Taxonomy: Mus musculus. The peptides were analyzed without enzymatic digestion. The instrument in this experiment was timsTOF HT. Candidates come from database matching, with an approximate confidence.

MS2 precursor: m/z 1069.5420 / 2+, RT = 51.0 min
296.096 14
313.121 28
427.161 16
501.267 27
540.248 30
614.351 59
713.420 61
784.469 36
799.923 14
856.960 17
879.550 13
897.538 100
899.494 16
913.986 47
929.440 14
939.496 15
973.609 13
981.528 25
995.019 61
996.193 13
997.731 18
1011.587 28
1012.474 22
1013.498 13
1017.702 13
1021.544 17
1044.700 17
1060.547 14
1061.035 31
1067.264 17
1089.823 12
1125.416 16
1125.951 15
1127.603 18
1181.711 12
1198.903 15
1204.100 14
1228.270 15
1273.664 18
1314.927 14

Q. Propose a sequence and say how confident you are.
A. SGKVEIVAINDPFIDLNYM, 99%

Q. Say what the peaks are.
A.
313.121,y2
427.161,y3
540.248,y4
1012.474,y8
501.267,b5
614.351,b6
713.420,b7
897.538,b9
1011.587,b10
799.923,b15(2+)
995.019,b18(2+)
1060.547,precursor-18(2+)
1061.035,precursor-17(2+)

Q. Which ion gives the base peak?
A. The annotation at m/z 897.538 is b9, which stands for the first 9 residues (SGKVEIVAI), charge 1+.